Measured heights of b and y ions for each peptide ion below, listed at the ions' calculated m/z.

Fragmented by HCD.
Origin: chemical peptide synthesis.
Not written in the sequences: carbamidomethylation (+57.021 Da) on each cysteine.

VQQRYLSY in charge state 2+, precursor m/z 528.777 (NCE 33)
228.134  28 <b2>
338.182  7 <b5(2+)>
356.193  6 <b3>
701.362  48 <y5>
829.420  100 <y6>
957.479  7 <y7>

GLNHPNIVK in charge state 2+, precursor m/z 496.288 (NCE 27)
147.113  57 <y1>
171.113  17 <b2>
246.181  24 <y2>
285.156  7 <b3>
317.159  2 <b6(2+)>
354.214  14 <y6(2+)>
359.265  3 <y3>
373.701  8 <b7(2+)>
411.235  58 <y7(2+)>
422.215  37 <b4>
467.777  8 <y8(2+)>
473.308  4 <y4>
519.267  2 <b5>
570.361  100 <y5>
633.310  17 <b6>
707.420  29 <y6>
746.394  67 <b7>
821.463  24 <y7>
845.463  53 <b8>

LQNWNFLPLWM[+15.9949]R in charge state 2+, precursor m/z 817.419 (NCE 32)
175.119  8 <y1>
242.150  52 <b2>
322.154  9 <y2>
356.193  28 <b3>
508.234  9 <y3>
542.272  5 <b4>
621.318  4 <y4>
718.370  100 <y5>
803.383  6 <b6>
831.455  30 <y6>
916.468  2 <b7>
978.523  21 <y7>
1092.566  29 <y8>
1278.645  11 <y9>
1312.684  2 <b10>
1392.688  14 <y10>

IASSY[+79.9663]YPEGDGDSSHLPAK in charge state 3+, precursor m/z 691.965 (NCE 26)
147.113  3 <y1>
185.128  37 <b2>
272.160  6 <b3>
315.203  22 <y3>
370.208  3 <y7(2+)>
428.287  5 <y4>
456.233  8 <y9(2+)>
513.746  3 <y10(2+)>
542.257  9 <y11(2+)>
565.346  1 <y5>
602.222  4 <b5>
652.378  2 <y6>
655.305  44 <y13(2+)>
736.836  32 <y14(2+)>
739.410  5 <y7>
765.286  7 <b6>
823.804  1 <b15(2+)>
854.437  1 <y8>
858.351  17 <y15(2+)>
880.346  1 <b16(2+)>
901.867  21 <y16(2+)>
911.458  8 <y9>
945.383  100 <y17(2+)>
980.902  39 <y18(2+)>
1026.485  3 <y10>
1083.506  12 <y11>
1212.549  2 <y12>
1309.602  19 <y13>

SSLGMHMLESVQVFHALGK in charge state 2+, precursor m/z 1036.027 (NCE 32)
147.113  10 <y1>
204.134  20 <y2>
317.218  32 <y3>
345.177  20 <b4>
388.255  53 <y4>
525.314  58 <y5>
613.276  62 <b6>
650.805  19 <b12(2+)>
672.383  44 <y6>
700.339  12 <b13(2+)>
729.892  6 <y13(2+)>
744.317  68 <b7>
771.451  18 <y7>
798.422  51 <y14(2+)>
842.403  79 <b15(2+)>
857.401  40 <b8>
863.942  22 <y15(2+)>
877.921  100 <b16(2+)>
892.453  28 <y16(2+)>
899.510  24 <y8>
934.463  41 <b17(2+)>
948.995  15 <y17(2+)>
962.974  19 <b18(2+)>
986.443  46 <b9>
992.511  7 <y18(2+)>
998.578  15 <y9>
1073.475  16 <b10>
1085.610  36 <y10>
1172.544  18 <b11>
1214.653  45 <y11>
1300.602  34 <b12>
1327.737  60 <y12>
1399.671  50 <b13>
1458.777  60 <y13>
1546.739  50 <b14>
1595.836  24 <y14>
1683.798  8 <b15>
1754.835  10 <b16>

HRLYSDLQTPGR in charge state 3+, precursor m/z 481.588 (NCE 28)
165.100  9 <y3(2+)>
175.119  11 <y1>
204.129  2 <b3(2+)>
215.624  5 <y4(2+)>
232.140  3 <y2>
279.653  2 <y5(2+)>
285.661  4 <b4(2+)>
294.167  3 <b2>
329.193  54 <y3>
336.195  2 <y6(2+)>
386.690  100 <b6(2+)>
407.251  2 <b3>
430.241  66 <y4>
443.233  31 <b7(2+)>
507.262  37 <b8(2+)>
557.786  11 <b9(2+)>
558.299  48 <y5>
570.315  5 <b4>
575.299  4 <y10(2+)>
653.349  5 <y11(2+)>
657.347  5 <b5>
671.383  9 <y6>
772.374  40 <b6>
786.410  2 <y7>
873.442  2 <y8>
885.458  21 <b7>
1013.516  5 <b8>

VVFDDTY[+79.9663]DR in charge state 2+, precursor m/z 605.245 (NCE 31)
175.119  14 <y1>
199.144  29 <b2>
290.146  2 <y2>
346.213  1 <b3>
506.176  9 <y7(2+)>
533.176  5 <y3>
634.223  17 <y4>
749.250  32 <y5>
864.277  38 <y6>
1011.346  100 <y7>
1110.414  8 <y8>

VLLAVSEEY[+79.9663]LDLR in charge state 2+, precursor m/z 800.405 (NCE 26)
175.119  14 <y1>
213.160  35 <b2>
288.203  14 <y2>
326.244  22 <b3>
397.281  29 <b4>
496.349  13 <b5>
552.734  3 <y8(2+)>
602.268  5 <y9(2+)>
694.329  17 <y11(2+)>
750.871  4 <y12(2+)>
888.386  11 <y6>
1017.429  12 <y7>
1104.461  100 <y8>
1203.529  39 <y9>
1274.566  27 <y10>
1387.651  13 <y11>

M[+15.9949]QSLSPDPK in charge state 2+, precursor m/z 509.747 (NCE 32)
147.113  6 <y1>
244.166  100 <y2>
276.101  20 <b2>
359.193  1 <y3>
363.133  9 <b3>
456.245  12 <y4>
476.217  2 <b4>
543.277  11 <y5>
563.249  6 <b5>
656.361  7 <y6>
743.393  21 <y7>
775.329  2 <b7>
871.452  2 <y8>

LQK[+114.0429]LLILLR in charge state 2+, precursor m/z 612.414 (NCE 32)
175.119  11 <y1>
242.150  25 <b2>
401.287  28 <y3>
484.288  27 <b3>
491.842  23 <y7(2+)>
514.371  37 <y4>
555.872  14 <y8(2+)>
597.372  12 <b4>
627.455  38 <y5>
740.539  58 <y6>
982.677  100 <y7>

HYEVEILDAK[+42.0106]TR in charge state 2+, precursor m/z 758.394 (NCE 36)
175.119  18 <y1>
276.167  5 <y2>
301.130  100 <b2>
430.172  23 <b3>
446.272  5 <y3>
517.309  96 <y4>
529.241  11 <b4>
632.336  19 <y5>
658.283  12 <b5>
745.420  28 <y6>
771.367  5 <b6>
858.504  34 <y7>
987.547  45 <y8>
999.478  3 <b8>
1086.615  47 <y9>
1215.658  88 <y10>
1378.721  51 <y11>

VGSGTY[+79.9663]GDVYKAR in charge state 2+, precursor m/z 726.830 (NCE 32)
157.097  19 <b2>
175.119  25 <y1>
244.129  8 <b3>
246.156  41 <y2>
301.151  4 <b4>
374.251  41 <y3>
402.198  3 <b5>
404.719  2 <y7(2+)>
526.234  28 <y8(2+)>
537.314  63 <y4>
576.758  51 <y9(2+)>
605.269  100 <y10(2+)>
636.383  54 <y5>
639.774  61 <b12(2+)>
645.228  3 <b6>
648.785  87 <y11(2+)>
677.295  84 <y12(2+)>
751.410  16 <y6>
808.431  70 <y7>
817.276  7 <b8>
916.345  2 <b9>
1051.461  40 <y8>
1152.509  18 <y9>
1209.530  15 <y10>
1278.540  2 <b12>
1296.562  6 <y11>
1353.583  7 <y12>

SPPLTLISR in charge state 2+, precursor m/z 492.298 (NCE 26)
185.092  32 <b2>
262.151  2 <y2>
282.145  4 <b3>
375.235  3 <y3>
395.229  3 <b4>
400.255  17 <y7(2+)>
448.782  38 <y8(2+)>
488.319  4 <y4>
589.367  15 <y5>
702.451  9 <y6>
799.504  100 <y7>

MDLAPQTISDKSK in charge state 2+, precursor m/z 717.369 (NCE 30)
147.113  2 <y1>
234.145  4 <y2>
247.075  31 <b2>
360.159  58 <b3>
362.240  5 <y3>
431.196  11 <b4>
477.267  2 <y4>
502.275  50 <y9(2+)>
537.793  10 <y10(2+)>
564.299  9 <y5>
594.335  6 <y11(2+)>
651.849  2 <y12(2+)>
677.383  5 <y6>
778.430  12 <y7>
906.489  4 <y8>
1003.542  100 <y9>
1074.579  12 <y10>
1187.663  3 <y11>
1302.690  2 <y12>